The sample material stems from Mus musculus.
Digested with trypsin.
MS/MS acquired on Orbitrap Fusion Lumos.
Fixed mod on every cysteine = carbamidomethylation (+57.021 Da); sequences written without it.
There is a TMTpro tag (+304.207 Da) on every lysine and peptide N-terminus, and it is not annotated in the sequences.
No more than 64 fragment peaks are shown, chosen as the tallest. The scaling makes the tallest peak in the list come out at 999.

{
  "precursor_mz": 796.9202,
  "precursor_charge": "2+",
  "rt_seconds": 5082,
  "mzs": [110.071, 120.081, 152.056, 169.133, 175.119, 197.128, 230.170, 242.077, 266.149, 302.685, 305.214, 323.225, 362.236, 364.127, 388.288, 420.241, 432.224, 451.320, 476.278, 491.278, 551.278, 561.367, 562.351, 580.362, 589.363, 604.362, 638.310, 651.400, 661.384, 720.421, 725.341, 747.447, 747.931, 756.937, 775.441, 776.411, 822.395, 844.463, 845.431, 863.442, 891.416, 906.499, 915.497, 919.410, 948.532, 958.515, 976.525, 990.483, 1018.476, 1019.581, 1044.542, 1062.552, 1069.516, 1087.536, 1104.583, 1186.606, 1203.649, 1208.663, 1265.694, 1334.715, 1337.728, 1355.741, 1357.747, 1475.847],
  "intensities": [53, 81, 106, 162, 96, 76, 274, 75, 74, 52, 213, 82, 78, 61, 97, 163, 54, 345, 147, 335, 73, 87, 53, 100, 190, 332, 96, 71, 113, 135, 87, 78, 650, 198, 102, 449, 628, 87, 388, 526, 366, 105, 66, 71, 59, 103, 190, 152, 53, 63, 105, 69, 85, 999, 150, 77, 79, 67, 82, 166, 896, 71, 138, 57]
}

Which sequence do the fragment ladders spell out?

The neutral mass is 1591.826 Da for the 2+ precursor at m/z 796.9202.

y ions, from the C-terminus, starting at water plus a proton (19.018):
y1 451.320: +432.302 = K(+304.21)
y2 580.362: +129.042 = E
y3 651.400: +71.038 = A
From: last y ion; to: whole peptide (MH+); difference: 941.43 = a gap (residues unknown)

The b ions, taken from the N-terminus, build up from a proton (1.007):
b1 362.236: +361.229 = G with the terminal +304.21
b2 476.278: +114.042 = N
b3 589.363: +113.085 = L/I
b4 775.441: +186.078 = W

The complement of y 651.400 lies 167.00 from b 775.441: S(+79.97)

GNLWS(ph)AEK matches; calculated mass 1591.826 Da. These steps cannot tell L from I.

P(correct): 0.99
Peak identities:
- 305.214: tag ion
- 362.236: b1
- 451.320: y1
- 476.278: b2
- 561.367: a3
- 562.351: y2-H2O
- 580.362: y2
- 589.363: b3
- 651.400: y3
- 720.421: y4-H3PO4
- 747.447: a4
- 747.931: precursor-H3PO4++
- 775.441: b4
- 844.463: b5-H3PO4
- 906.499: y5-H3PO4
- 915.497: b6-H3PO4
- 1019.581: y6-H3PO4
- 1044.542: b7-H3PO4